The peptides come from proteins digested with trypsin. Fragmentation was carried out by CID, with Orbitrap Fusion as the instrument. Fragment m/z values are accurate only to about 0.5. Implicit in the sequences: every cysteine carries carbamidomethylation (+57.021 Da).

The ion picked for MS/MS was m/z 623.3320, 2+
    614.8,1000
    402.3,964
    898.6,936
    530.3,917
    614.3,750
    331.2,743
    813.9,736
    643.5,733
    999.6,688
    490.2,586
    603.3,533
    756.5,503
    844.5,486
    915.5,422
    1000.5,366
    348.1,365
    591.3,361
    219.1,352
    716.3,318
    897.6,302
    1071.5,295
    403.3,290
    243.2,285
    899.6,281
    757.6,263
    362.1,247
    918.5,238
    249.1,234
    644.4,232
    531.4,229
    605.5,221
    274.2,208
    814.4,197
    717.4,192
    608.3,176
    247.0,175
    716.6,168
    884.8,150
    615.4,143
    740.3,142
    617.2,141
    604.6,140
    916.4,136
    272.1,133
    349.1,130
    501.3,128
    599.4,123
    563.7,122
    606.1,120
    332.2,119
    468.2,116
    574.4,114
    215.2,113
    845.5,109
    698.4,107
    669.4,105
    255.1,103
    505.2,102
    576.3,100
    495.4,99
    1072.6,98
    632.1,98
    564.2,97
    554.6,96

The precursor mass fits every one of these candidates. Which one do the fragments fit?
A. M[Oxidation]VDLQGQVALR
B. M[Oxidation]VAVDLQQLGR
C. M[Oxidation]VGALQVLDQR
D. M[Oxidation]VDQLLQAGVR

D

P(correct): 0.99
What each peak is:
y2	274.2
y3	331.2
y4	402.3
y5	530.3
y6	643.5
y7	756.5
y9	999.6
b2	247.0
b3	362.1
b4	490.2
b5	603.3
b6	716.3
b7	844.5
b8	915.5
b10	1071.5
b6-H2O	698.4
a2	219.1
p-H2O^2	614.3
y4 isotope	403.3
y5 isotope	531.4
y6 isotope	644.4
y7 isotope	757.6
b7 isotope	845.5
b8 isotope	916.4
y9 isotope	1000.5
b10 isotope	1072.6